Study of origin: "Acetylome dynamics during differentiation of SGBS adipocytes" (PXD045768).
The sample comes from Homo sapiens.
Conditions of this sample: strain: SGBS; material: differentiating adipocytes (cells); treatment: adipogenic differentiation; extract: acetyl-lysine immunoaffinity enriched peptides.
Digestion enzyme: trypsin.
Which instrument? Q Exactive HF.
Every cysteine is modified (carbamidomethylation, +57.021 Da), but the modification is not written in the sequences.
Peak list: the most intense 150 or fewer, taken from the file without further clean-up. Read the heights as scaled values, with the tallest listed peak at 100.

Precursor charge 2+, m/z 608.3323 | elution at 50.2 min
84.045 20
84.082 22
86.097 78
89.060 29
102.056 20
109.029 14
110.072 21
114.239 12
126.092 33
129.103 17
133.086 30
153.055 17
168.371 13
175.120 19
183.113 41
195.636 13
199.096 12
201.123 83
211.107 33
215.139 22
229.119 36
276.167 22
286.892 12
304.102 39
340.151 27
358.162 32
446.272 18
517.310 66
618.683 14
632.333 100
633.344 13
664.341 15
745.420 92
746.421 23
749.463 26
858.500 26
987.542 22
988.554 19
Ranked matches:
  EVEILDAK(ac)TR (99%)
Formula: C52H90N14O19 | Precursor mass error: -0.5 ppm | Bonds covered: 8 of 9 | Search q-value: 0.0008 | Source protein: Very-long-chain enoyl-CoA reductase (TECR, Q9NZ01) | Protein positions: 5-14 | Observed mass: 1214.650 Da | Cleavage: one end was not made by the enzyme
Matched peaks:
84.045 → E-H2O immonium
86.097 → L/I immonium
102.056 → a1
126.092 → K(ac)-NH3 immonium
175.120 → y1
201.123 → a2
211.107 → b2-H2O
229.119 → b2
276.167 → y2
340.151 → b3-H2O
358.162 → b3
446.272 → y3
517.310 → y4
632.333 → y5
745.420 → y6
746.421 → y6 isotope
858.500 → y7
987.542 → y8